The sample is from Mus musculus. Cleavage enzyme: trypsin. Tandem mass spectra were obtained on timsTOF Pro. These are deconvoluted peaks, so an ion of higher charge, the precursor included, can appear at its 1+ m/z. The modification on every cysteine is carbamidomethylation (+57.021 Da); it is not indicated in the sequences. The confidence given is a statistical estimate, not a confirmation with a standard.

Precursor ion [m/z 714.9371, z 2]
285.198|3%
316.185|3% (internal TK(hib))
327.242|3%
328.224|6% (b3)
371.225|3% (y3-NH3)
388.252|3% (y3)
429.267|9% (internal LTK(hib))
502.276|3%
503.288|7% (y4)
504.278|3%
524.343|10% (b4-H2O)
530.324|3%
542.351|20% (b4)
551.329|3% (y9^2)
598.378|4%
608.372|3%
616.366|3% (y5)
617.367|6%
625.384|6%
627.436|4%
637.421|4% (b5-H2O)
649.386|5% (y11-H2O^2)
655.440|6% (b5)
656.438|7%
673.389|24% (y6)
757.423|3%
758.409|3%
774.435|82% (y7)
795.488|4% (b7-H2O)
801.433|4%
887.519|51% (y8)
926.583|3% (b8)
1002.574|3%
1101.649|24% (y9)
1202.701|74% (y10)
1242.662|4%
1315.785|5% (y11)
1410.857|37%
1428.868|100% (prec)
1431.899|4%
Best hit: ILTK(hib)ITGLDLQK (probable, 90%)
Modifications: hydroxyisobutyrylation on K4 | Calculated monoisotopic mass: 1427.8599 Da | Precursor mass error: -0.2 ppm | Share of listed intensity explained: 82% | From protein: Small ribosomal subunit protein mS22 (Mrps22, Q9CXW2)